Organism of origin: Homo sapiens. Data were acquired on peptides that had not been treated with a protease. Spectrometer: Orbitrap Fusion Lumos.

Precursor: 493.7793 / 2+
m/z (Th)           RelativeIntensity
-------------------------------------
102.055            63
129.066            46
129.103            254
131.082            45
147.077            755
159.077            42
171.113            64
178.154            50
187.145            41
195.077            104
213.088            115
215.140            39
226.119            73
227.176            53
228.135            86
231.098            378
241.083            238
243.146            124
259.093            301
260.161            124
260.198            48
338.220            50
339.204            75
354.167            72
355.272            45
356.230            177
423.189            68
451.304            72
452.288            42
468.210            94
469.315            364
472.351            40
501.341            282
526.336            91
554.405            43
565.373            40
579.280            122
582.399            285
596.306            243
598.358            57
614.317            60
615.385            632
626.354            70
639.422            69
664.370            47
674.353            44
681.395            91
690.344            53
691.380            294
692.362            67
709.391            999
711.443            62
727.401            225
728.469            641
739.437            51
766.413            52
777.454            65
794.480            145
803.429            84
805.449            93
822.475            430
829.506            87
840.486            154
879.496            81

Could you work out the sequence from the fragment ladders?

At charge 2+, a precursor m/z of 493.7793 gives a neutral mass of 985.544 Da.

y series from the C-terminal end, starting value H2O + H+ (19.018):
y1 147.077: +128.059 = Q
y2 260.161: +113.084 = L/I
y4 501.341: +241.180 = possibly K + L/I
y5 615.385: +114.044 = N
y6 728.469: +113.084 = L/I
Between the last y ion and the whole peptide (MH+): 258.08 = tentatively E + E

Stepping through the b ions from the N-terminus, beginning from a proton (1.007):
b2 259.093: +258.086 = tentatively E + E
b? 614.317: +355.224 = an unresolved gap
b? 727.401: +113.084 = L/I
b? 840.486: +113.085 = L/I
Delta (MH+ - H2O - last b): 128.05 = Q

b 614.317 plus y 501.341 differs from the neutral mass plus two protons by 128.10 = K

Together the steps give [258.086]LNKLLQ, with each open stretch written as its mass. L = Leu or Ile.

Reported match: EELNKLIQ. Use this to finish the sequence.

258.086: EE, 258.085 by calculation
Total: 985.544 Da calculated, 985.544 Da from the precursor.

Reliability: firm
Fragment annotation: b(6)-H2O 709.391, y(1) 147.077, y(6) 728.469, y(5) 615.385, b(7)-H2O 822.475, a(2) 231.098, LNKL internal 469.315, b(2) 259.093, y(4) 501.341, b(5)-H2O 596.306, b(2)-H2O 241.083, b(6) 727.401, LNK internal 356.230, b(7) 840.486, y(2) 260.161, NK internal 243.146, b(4)-H2O 468.210, LN internal 228.135, b(3)-H2O 354.167, a(1) 102.055, y(6)-NH3 711.443, b(5) 614.317, y(5)-NH3 598.358, LI internal 227.176, y(1)-H2O 129.066, KLI internal 355.272